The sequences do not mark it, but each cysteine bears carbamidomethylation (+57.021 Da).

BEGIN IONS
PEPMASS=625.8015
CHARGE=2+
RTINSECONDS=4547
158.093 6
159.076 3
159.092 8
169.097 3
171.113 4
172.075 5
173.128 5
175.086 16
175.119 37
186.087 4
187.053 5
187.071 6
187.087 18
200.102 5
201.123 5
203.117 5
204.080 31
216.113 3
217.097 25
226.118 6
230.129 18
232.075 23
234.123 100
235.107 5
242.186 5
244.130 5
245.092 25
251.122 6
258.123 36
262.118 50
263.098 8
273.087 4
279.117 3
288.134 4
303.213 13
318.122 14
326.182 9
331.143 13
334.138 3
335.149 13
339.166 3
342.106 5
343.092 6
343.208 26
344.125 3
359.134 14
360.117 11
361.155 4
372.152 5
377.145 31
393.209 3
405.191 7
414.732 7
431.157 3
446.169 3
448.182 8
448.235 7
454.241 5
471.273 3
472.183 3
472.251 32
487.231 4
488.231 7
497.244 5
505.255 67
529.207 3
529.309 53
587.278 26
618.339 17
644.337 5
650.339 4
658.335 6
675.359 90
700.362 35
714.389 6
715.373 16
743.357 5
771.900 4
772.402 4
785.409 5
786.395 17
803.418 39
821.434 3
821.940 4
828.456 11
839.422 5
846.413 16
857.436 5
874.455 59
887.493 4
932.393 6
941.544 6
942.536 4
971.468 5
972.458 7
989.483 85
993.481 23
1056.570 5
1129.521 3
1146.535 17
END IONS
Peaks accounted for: y1 +R 175.119, y2 +C 335.149, y3 +L 448.235, y4 +G 505.255, y5 +I 618.339, y6 +G 675.359, y7 +Q 803.418, y8 +A 874.455, y9 +D 989.483, b2 +NF 262.118, b3 +D 377.145, b4 +A 448.182, y1-NH3 158.093, y2-NH3 318.122, y4-NH3 488.231, y6-NH3 658.335, y7-NH3 786.395, y8-NH3 857.436, y9-H2O 971.468, y9-NH3 972.458, b2-NH3 245.092, b3-H2O 359.134, b3-NH3 360.117, b4-NH3 431.157, a2 234.123, DA-CO internal 159.076, GI internal 171.113, QG internal 186.087, DA internal 187.071, AQ internal 200.102, FDA internal 334.138, DAQG internal 372.152
Top candidate: NFDAQGIGLCR (99%)
PTMs: only the fixed ones
Share of listed intensity explained: 53%
Source protein: Pyruvate, phosphate dikinase (ppdK, Q5LTQ4)
Location: 521-531
Protein's organism: Ruegeria pomeroyi
Observed mass: 1249.588 Da
Likely interfering peptide: CAVDKGWDLKIDEPAR/3 at m/z 624.98, with b2 232.075, b3 331.143, y3 343.208, b4 446.169, y4 472.251, y5 587.278, y6 700.362, y7 828.456, b8 932.393, y8 941.544, y9 1056.570

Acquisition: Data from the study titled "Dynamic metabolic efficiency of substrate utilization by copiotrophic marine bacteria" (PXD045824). Organisms in this study: Alteromonas macleodii and Ruegeria pomeroyi DSS-3. Sample details: strain: DSS-3; material: cells; medium: glucose + acetate. Protein cleavage by trypsin. Data acquired on Orbitrap Fusion.